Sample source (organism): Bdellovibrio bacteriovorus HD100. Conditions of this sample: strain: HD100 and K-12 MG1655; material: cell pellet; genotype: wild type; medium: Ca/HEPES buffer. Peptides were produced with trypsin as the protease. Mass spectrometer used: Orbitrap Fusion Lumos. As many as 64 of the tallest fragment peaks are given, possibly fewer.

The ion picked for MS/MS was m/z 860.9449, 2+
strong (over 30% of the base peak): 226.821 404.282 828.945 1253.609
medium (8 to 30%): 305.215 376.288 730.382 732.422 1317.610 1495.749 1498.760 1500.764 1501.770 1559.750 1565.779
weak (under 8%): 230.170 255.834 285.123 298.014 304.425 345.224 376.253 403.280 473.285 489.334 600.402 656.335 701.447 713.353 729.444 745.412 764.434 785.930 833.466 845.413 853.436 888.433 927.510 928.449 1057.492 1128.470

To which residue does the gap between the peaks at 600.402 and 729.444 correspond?
The residue matching the gap of 129.042 is glutamate (E), residue mass 129.043.

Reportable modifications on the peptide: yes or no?
Yes, it has a TMTpro tag on the N-terminus and oxidation on M5.

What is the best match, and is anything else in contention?
(tmtpro)-VPVEM(ox)DQEQIGR, probability 0.99

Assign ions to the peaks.
828.945: precursor-CH4SO++
404.282: b1
1253.609: y11-CH4SO
376.288: a1
730.382: y6
1317.610: y11
305.215: tag ion
928.449: y8-CH4SO
600.402: b3
473.285: y4
1057.492: y9-CH4SO
701.447: a4
927.510: b6-CH4SO
729.444: b4
713.353: y6-NH3
845.413: y7
345.224: y3